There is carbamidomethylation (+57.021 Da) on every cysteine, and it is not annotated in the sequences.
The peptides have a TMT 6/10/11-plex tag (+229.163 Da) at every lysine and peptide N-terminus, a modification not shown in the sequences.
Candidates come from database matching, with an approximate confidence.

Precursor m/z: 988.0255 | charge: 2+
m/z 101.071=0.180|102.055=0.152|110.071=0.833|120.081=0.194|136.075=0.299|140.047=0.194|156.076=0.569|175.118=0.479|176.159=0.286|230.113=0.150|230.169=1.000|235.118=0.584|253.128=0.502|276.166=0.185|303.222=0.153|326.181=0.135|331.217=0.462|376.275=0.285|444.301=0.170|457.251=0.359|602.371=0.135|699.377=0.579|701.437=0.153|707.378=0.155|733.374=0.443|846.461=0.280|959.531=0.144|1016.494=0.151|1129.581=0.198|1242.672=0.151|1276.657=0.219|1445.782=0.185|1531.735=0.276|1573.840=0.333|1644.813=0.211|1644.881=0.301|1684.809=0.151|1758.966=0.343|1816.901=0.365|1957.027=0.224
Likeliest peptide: TICEILTTDLEGGPAR 0.99
Formula: C81[13C]4H144N21[15N]O29S | Theoretical neutral mass: 1974.0295 Da | Matched intensity: 46% | From protein: Ropporin-1-like protein (NEMVEDRAFT_v1g161278, A7RPJ8) | Species: Nematostella vectensis | Residues the ladder does not order: C3-E4, T7-D9, L10-E11, G12-A15
Explained peaks:
m/z 101.071=0.180 unknown|102.055=0.152 immonium E|110.071=0.833 unknown|120.081=0.194 unknown|136.075=0.299 unknown|140.047=0.194 unknown|156.076=0.569 unknown|175.118=0.479 y1|176.159=0.286 unknown|230.113=0.150 unknown|230.169=1.000 intact tag|235.118=0.584 unknown|253.128=0.502 unknown|276.166=0.185 unknown|303.222=0.153 a1|326.181=0.135 y3-NH3|331.217=0.462 b1|376.275=0.285 unknown|444.301=0.170 b2|457.251=0.359 y5|602.371=0.135 unknown|699.377=0.579 y7|701.437=0.153 unknown|707.378=0.155 unknown|733.374=0.443 b4|846.461=0.280 b5|959.531=0.144 b6|1016.494=0.151 y10|1129.581=0.198 y11|1242.672=0.151 y12|1276.657=0.219 b9|1445.782=0.185 unknown|1531.735=0.276 y14|1573.840=0.333 unknown|1644.813=0.211 y15|1644.881=0.301 unknown|1684.809=0.151 unknown|1758.966=0.343 unknown|1816.901=0.365 unknown|1957.027=0.224 unknown

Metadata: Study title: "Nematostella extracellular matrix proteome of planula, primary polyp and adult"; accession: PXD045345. The sample was taken from Nematostella vectensis. The sample: material: decellularized mesoglea (extracellular matrix). Digestion was done with trypsin. Instrument of acquisition: Q Exactive.